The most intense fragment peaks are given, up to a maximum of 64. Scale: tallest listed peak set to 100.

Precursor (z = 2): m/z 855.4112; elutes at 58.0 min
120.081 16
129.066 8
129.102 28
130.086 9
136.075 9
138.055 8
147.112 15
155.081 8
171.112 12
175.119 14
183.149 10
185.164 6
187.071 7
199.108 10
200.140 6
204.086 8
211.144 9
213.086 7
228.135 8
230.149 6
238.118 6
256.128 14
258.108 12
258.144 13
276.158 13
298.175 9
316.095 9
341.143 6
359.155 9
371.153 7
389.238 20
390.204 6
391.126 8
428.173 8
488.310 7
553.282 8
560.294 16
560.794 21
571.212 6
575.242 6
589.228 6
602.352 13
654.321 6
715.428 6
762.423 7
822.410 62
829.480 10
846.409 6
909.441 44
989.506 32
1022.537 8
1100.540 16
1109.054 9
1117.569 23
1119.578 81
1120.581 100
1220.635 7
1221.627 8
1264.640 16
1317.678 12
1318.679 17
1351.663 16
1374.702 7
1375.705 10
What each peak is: imm. F (120.081); b2 (129.066); y1-H2O (129.102); y1-NH3 (130.086); y1 (147.112); b3 (258.108); y2-H2O (258.144); y2 (276.158); b4-H2O (341.143); b4 (359.155); y3 (389.238); b5-H2O (428.173); y4 (488.310); b6-H2O (575.242); y5 (602.352); y6 (715.428); y7 (829.480); precursor-H2O++ (846.409); y8 (989.506); y9-NH3 (1100.540); y9 (1117.569); y10 (1264.640); y11 (1351.663)
Best match: AGETSFQC(+57.02)NLNVIEK, probability 99%
Formula: C72H116N20O26S
Theoretical neutral mass: 1708.8090 Da
Error: -0.7 ppm
Explained intensity: 33%
Bonds covered: 13 of 14
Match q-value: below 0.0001

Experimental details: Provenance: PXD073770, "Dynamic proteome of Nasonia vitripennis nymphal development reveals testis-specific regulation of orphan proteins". The sample was sourced from Nasonia vitripennis. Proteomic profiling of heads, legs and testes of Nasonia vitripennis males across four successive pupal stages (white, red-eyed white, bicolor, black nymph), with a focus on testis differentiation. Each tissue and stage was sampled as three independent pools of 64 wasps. Digestion: trypsin. The mass spectrometer was Q Exactive HF.